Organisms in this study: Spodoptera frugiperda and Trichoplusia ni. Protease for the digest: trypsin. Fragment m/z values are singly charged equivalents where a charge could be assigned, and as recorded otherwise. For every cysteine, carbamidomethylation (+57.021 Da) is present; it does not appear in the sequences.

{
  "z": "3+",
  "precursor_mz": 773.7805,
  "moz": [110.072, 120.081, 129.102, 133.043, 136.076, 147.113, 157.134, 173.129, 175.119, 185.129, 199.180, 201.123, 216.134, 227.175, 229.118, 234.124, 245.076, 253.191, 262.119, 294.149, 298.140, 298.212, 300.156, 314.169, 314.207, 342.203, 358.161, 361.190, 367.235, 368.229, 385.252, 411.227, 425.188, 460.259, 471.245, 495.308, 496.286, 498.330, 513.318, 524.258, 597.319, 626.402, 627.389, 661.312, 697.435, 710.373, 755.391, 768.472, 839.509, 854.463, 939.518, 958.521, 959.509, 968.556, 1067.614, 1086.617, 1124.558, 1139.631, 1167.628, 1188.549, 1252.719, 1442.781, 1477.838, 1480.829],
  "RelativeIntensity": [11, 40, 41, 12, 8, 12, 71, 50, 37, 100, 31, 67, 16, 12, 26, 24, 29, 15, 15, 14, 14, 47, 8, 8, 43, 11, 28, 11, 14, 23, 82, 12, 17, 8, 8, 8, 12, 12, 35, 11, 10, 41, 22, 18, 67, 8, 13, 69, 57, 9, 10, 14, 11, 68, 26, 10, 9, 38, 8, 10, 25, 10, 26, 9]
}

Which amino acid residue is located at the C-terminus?
It is arginine (R).

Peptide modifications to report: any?
No modification to report.

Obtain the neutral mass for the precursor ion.
2318.320 Da [(m/z − 1.00728) × 3].

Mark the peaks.
157.13: int. LA-CO, 173.13: a2, 175.12: y1, 185.13: int. LA, 199.18: int. LL-CO, 201.12: b2, 216.13: int. SK, 227.18: int. LL, 229.12: int. VE, 298.14: int. PEA, 298.21: int. LLA, 300.16: int. VEA, 314.17: int. ALE, 314.21: b3, 342.20: int. LVE, 367.24: b4-H2O, 368.23: y3-NH3, 385.25: y3, 411.23: int. PEAL, 496.29: y4-NH3, 498.33: b5, 513.32: y4, 626.40: y5, 697.44: y6, 768.47: y7, 839.51: y8, 968.56: y9, 1067.61: y10, 1139.63: b11, 1252.72: b12, 1477.84: y14, 1480.83: b14

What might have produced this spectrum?
SLLALESKPEALVEAAALQPLR [almost certain]